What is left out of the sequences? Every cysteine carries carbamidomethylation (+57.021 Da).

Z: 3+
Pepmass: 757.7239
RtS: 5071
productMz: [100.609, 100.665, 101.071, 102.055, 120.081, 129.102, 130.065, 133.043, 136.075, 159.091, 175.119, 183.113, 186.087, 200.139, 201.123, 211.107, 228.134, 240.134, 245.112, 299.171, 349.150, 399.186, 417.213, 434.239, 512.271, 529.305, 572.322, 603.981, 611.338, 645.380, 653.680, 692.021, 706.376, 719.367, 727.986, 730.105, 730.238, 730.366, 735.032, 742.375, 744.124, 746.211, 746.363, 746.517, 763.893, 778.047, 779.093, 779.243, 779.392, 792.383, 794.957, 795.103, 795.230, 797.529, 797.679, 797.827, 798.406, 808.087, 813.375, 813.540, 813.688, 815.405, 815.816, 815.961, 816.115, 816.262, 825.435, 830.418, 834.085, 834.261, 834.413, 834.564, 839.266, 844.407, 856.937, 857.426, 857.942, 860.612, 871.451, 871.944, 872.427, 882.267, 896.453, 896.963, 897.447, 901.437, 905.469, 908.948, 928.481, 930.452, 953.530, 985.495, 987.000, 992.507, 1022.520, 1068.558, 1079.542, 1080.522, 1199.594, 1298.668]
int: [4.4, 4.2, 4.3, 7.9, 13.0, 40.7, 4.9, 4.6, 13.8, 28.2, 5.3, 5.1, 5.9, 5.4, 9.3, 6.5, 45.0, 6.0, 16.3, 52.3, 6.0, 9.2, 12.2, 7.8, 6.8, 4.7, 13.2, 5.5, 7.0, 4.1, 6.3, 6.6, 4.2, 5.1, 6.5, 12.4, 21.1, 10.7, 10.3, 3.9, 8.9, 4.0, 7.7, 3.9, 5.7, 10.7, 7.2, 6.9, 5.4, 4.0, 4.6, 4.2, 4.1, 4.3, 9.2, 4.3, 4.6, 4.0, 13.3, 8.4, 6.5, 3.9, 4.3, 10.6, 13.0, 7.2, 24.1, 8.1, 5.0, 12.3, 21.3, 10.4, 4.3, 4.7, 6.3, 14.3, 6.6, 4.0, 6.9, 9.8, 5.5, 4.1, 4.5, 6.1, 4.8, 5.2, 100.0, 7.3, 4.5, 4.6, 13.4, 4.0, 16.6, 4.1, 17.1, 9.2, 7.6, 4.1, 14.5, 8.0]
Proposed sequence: INAYPSVDLVMDKPNGPVWR, probability 99%
Modified residues: none
Precursor mass error: -0.8 ppm
Matched intensity: 43%
Bond coverage: 13 of 19
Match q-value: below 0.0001
Order taken from the database: S6-V7, P14-W19
Ion assignments: 136.075 imm Y, 159.091 imm W, 175.119 y1, 186.087 internal-NA, 200.139 a2, 211.107 b2-NH3, 228.134 b2, 299.171 b3, 349.150 internal-NAY, 399.186 internal-PSVD, 512.271 internal-PSVDL, 611.338 internal-PSVDLV, 706.376 y12^2, 763.893 y13^2, 825.435 y7, 856.937 y15^2, 896.453 y16-H2O^2, 896.963 y16-NH3^2, 897.447 b17-H2O^2, 905.469 y16^2, 953.530 y8, 987.000 y17^2, 1022.520 y18^2, 1068.558 y9, 1079.542 y19^2, 1199.594 y10, 1298.668 y11

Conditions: Metaproteomic survey of 17 fermented foods, each analysed in triplicate, to measure how much microbial protein contributes to the food proteome. This subset holds three tempeh runs. Bead-beating lysis in 5% SDS, S-Trap digestion with trypsin, 1 µg peptides on 75 cm PepMap C18 nanoLC, 140 min gradient, Orbitrap Exploris 480 DDA top-15. Conditions of this sample: material: tempeh; extract: SDS lysate, S-Trap tryptic peptides. The peptides result from digestion with trypsin. Fragmentation by HCD; spectra measured on Orbitrap Exploris 480.